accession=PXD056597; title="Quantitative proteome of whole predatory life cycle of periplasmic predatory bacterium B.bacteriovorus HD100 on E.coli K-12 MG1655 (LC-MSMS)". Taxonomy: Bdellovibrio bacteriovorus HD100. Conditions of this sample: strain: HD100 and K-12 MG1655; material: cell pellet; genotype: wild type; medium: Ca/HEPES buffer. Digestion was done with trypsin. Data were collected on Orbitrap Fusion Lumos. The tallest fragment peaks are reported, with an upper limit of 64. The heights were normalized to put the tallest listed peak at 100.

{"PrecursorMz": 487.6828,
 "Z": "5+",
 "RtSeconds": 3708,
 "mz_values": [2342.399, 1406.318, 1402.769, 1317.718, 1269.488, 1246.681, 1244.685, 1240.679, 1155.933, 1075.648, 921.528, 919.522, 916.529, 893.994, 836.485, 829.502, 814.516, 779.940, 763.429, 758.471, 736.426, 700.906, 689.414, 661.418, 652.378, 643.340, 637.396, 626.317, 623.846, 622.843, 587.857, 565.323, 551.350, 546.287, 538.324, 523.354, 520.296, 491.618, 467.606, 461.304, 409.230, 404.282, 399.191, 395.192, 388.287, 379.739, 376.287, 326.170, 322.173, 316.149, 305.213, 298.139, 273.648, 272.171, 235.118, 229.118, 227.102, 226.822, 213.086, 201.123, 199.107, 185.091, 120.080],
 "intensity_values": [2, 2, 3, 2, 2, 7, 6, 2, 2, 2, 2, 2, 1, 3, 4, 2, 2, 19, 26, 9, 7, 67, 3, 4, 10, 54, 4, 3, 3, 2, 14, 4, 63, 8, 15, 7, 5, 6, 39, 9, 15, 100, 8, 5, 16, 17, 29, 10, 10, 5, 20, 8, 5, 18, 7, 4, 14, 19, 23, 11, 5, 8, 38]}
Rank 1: [TMTpro]-VFPDLSAPEVK[TMTpro]PHHPR
Match confidence: confident, 99%
PTMs: a TMTpro tag on the N-terminus and a TMTpro tag on K11 | Theoretical neutral mass: 2433.3778 Da | Explained intensity: 84% | Cleavages seen: 14 of 15 | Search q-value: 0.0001 | From protein: RDD domain-containing protein (Bd1242, Q6MNK7) | Taxon: Bdellovibrio bacteriovorus | Precursor neutral mass: 2433.378 Da | Stretches of unproven order: P15-R16
Fragment ions:
ion	m/z
y2+	272.171
y3+	409.230
y4+	546.287
y4++	273.648
y5+	643.340
y5++	322.173
y6+	1075.648
y6++	538.324
y7++	587.857
y8++	652.378
y9++	700.906
y9+++	467.606
y10++	736.426
y11++	779.940
y11+++	520.296
y12++	836.485
y13++	893.994
b1+	404.282
b2+	551.350
b4+	763.429
y5-NH3+	626.317
a1+	376.287
a2+	523.354
int(PD-CO)	185.091
int(PE-CO)	199.107
int(LS)	201.123
int(PD)	213.086
int(PE)	227.102
int(DL)	229.118
int(PH)	235.118
int(APE)	298.139
int(DLS)	316.149
int(PDL)	326.170
int(EVK[TMTpro])	661.418
int(PEVK[TMTpro])	758.471
F immonium	120.080
intact tag	305.213